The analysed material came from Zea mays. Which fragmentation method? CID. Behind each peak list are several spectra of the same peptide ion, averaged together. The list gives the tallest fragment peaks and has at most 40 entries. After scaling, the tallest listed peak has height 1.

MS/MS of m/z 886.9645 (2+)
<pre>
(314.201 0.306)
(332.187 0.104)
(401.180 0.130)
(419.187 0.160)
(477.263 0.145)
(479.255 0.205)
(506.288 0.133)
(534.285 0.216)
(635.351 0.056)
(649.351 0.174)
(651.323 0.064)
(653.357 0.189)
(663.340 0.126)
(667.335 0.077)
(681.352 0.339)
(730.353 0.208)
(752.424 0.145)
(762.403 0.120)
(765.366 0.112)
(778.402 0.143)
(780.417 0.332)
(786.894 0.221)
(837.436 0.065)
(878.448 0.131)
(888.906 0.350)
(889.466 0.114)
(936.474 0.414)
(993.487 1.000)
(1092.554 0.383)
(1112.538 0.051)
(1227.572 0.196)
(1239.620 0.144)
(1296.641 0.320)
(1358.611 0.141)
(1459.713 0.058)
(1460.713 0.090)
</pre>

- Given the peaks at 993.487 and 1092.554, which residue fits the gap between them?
  The spacing comes out at 99.067. That corresponds to valine (V), residue mass 99.068.

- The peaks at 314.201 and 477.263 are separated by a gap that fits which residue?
  The gap equals 163.062 and corresponds to tyrosine (Y), which has a residue mass of 163.063.

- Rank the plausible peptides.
  SLLYGFVGGTEGLFANK
Assignment confidence: confident

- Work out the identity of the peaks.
  y3+ = 332.19 | y4+ = 479.26 | y6+ = 649.35 | y7+ = 778.40 | y9+ = 936.47 | y10+ = 993.49 | y11+ = 1092.55 | y12+ = 1239.62 | y13+ = 1296.64 | y14+ = 1459.71 | y14++ = 730.35 | y15++ = 786.89 | b3+ = 314.20 | b4+ = 477.26 | b5+ = 534.29 | b6+ = 681.35 | b7+ = 780.42 | b8+ = 837.44 | b6-H2O+ = 663.34 | b7-H2O+ = 762.40 | a5+ = 506.29 | a6+ = 653.36 | a7+ = 752.42 | precursor-NH3++ = 878.45 | y14+ M+1 = 1460.71